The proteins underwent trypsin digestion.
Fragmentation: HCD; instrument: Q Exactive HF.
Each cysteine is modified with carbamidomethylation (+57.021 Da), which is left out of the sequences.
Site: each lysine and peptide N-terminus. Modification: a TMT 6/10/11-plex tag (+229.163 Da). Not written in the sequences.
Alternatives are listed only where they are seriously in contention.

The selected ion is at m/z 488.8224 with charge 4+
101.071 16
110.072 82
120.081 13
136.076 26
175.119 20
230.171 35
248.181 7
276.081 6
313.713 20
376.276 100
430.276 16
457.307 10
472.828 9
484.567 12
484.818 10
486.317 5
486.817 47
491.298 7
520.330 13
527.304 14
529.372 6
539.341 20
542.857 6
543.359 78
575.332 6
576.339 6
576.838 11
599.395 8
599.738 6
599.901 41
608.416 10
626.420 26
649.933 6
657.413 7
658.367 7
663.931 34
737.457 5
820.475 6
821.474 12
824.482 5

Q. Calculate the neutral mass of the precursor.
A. Evaluating 4 × (m/z − 1.00728) gives 1951.260 Da.

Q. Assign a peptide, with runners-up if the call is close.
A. KGNTLLLQHLK
Est. probability: 0.99
Alternatives: nothing close

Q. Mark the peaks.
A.
| m/z | ion |
|---|---|
| 376.276 | y1 |
| 626.420 | y3 |
| 313.713 | y3++ |
| 430.276 | b4++ |
| 486.817 | b5++ |
| 543.359 | b6++ |
| 599.901 | b7++ |
| 663.931 | b8++ |
| 737.457 | y4-NH3 |
| 484.567 | precursor-NH3++++ |
| 101.071 | imm. Q |
| 110.072 | imm. H |
| 230.171 | intact tag |
| 484.818 | precursor-NH3++++ isotope |

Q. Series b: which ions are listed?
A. b4, b5, b6, b7 and b8.